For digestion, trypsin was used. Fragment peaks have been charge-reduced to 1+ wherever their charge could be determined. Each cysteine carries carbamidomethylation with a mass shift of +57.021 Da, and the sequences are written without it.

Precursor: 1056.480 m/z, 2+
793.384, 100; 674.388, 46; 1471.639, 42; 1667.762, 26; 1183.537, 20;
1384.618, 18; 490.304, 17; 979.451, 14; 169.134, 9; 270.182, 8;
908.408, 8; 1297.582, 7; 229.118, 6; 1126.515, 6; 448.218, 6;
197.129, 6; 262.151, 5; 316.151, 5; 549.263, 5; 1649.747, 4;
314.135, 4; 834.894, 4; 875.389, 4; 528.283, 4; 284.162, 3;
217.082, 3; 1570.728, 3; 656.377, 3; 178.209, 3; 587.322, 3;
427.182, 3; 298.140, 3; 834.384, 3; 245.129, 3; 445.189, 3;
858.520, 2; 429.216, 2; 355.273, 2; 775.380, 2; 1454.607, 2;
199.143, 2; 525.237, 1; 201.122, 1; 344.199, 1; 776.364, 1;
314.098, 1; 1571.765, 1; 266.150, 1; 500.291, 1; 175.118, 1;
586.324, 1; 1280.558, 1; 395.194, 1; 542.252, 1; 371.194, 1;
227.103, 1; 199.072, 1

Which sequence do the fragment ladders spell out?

Precursor m/z = 1056.480, charge = 2+, neutral mass = 2110.945 Da.

y-ion series, C-terminus onward, starting at 19.018 (water plus a proton):
y1 175.118: +156.100 = R
y2 262.151: +87.033 = S
y 448.218: +186.067 = tentatively W, or A + D, or E + G, order unknown
y 549.263: +101.045 = T
y 793.384: +244.121 = tentatively F + P, or L/I + M, order unknown
y 908.408: +115.024 = D
y 979.451: +71.043 = A
y 1126.515: +147.064 = F
y 1183.537: +57.022 = G
y 1297.582: +114.045 = N
y 1384.618: +87.036 = S
y 1471.639: +87.021 = S
y 1667.762: +196.123 = tentatively P + V, order unknown
Gap from the last y ion to MH+: 444.19 = a gap of unknown composition

Take a proton (1.007) as the start and read the b series from the N-terminus:
b2 229.118: +228.111 = tentatively D + L/I, or E + V, or M + P, order unknown
b3 316.151: +87.033 = S
b4 445.189: +129.038 = E
b5 542.252: +97.063 = P

Between the cleavages of b 542.252 and y 1471.639, by the precursor mass: 99.07 = V

Combined: (228.111 Da)SEPVSSNGFAD(244.121 Da)T(186.067 Da)SR. These steps give only the mass of each gap.

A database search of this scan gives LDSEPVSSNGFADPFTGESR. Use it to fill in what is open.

228.111 Da is LD, whose residues add up to 228.111.
244.121 Da is PF, whose residues add up to 244.121.
186.067 Da is GE, whose residues add up to 186.064.
The peptide's calculated mass is 2110.944 Da.

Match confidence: 99%
Peak labels: 175.118 = y1 | 262.151 = y2 | 448.218 = y4 | 549.263 = y5 | 793.384 = y7 | 908.408 = y8 | 979.451 = y9 | 1126.515 = y10 | 1183.537 = y11 | 1297.582 = y12 | 1384.618 = y13 | 1471.639 = y14 | 1570.728 = y15 | 1667.762 = y16 | 834.384 = y16^2 | 229.118 = b2 | 316.151 = b3 | 445.189 = b4 | 542.252 = b5 | 245.129 = y2-NH3 | 775.380 = y7-H2O | 776.364 = y7-NH3 | 1280.558 = y12-NH3 | 1454.607 = y14-NH3 | 1649.747 = y16-H2O | 298.140 = b3-H2O | 427.182 = b4-H2O | 201.122 = a2 | 169.134 = int PV-CO | 197.129 = int PV | 199.072 = int SE-H2O | 217.082 = int SE | 227.103 = int EP | 266.150 = int PVS-H2O | 284.162 = int PVS | 314.135 = int SEP | 371.194 = int PVSS